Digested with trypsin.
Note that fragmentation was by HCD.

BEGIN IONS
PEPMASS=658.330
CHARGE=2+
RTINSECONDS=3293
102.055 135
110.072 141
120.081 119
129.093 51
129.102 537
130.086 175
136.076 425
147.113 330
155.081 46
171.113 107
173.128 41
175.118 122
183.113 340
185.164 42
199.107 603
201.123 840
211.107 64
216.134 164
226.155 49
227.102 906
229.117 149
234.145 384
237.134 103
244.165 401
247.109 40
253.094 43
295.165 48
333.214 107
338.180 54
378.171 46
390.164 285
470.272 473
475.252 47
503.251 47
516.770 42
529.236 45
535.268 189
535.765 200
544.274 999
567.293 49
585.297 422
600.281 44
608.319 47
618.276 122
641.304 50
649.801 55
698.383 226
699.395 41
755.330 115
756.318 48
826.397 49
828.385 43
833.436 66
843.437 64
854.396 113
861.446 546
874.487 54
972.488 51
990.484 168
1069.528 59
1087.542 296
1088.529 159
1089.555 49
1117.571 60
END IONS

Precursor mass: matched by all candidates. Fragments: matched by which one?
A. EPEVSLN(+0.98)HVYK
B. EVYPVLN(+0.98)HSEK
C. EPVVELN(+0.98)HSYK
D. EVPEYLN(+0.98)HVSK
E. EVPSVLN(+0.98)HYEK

The peptide is EVPEYLN(+0.98)HVSK (D). b and y ions matched in the spectrum: 4 for A, 4 for B, 4 for C, 12 for D and 5 for E.

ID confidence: almost certain
Annotation: y1 +K 147.113 | y2 +S 234.145 | y3 +V 333.214 | y4 +H 470.272 | y5 +N(+0.98) 585.297 | y6 +L 698.383 | y7 +Y 861.446 | y8 +E 990.484 | y9 +P 1087.542 | y9²⁺ 544.274 | b2 +EV 229.117 | b5 +PEY 618.276 | y1-H2O 129.102 | y1-NH3 130.086 | y2-H2O 216.134 | y5-H2O 567.293 | y7-H2O 843.437 | y9-H2O 1069.528 | y9-H2O²⁺ 535.268 | y9-NH3²⁺ 535.765 | b2-H2O 211.107 | a1 102.055 | a2 201.123 | internal PE-CO 199.107 | internal PE 227.102 | internal HV 237.134 | internal N(+0.98)H 253.094 | internal PEY 390.164 | internal PEYL 503.251 | internal PEYLN(+0.98)H 755.330 | imm. H 110.072 | imm. Y 136.076